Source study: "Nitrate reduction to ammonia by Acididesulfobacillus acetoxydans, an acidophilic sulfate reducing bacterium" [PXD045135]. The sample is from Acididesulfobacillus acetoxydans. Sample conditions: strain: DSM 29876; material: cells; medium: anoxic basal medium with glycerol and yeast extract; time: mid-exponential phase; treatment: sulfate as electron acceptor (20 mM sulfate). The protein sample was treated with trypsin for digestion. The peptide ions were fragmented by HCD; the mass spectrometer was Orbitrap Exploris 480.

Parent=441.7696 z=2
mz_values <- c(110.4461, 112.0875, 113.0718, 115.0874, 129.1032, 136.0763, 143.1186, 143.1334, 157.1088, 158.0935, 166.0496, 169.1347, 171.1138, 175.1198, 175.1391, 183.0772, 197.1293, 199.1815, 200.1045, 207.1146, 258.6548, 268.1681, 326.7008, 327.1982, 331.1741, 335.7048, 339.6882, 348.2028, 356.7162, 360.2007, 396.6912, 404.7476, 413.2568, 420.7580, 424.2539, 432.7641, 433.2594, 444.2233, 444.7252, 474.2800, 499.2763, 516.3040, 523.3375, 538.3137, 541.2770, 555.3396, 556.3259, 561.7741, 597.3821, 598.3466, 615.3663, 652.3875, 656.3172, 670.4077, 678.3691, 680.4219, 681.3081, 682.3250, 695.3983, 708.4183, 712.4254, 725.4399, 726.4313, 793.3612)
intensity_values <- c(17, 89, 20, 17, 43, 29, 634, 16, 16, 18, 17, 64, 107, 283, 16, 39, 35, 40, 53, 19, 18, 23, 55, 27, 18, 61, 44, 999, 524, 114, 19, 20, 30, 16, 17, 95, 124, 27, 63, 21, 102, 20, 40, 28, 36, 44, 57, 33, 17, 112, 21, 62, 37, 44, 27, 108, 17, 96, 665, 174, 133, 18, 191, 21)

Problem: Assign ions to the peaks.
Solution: 175.1198 is y1; 360.2007 is y3; 516.3040 is y4; 258.6548 is y4++; 615.3663 is y5; 712.4254 is y6; 356.7162 is y6++; 413.2568 is y7++; 171.1138 is b2; 268.1681 is b3; 523.3375 is b5; 708.4183 is b7; 157.1088 is y1-H2O; 158.0935 is y1-NH3; 499.2763 is y4-NH3; 598.3466 is y5-NH3; 695.3983 is y6-NH3; 348.2028 is y6-NH3++; 404.7476 is y7-NH3++; 143.1186 is a2; 680.4219 is a7; 432.7641 is p-H2O++; 433.2594 is p-NH3++; 169.1347 is internal PV-CO; 197.1293 is internal PV; 538.3137 is internal PVRGQ; 112.0875 is immonium R-NH3

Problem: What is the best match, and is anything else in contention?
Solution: GLPVRGQR
Match confidence: secure

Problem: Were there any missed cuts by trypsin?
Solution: Yes: after R5 (1 in all).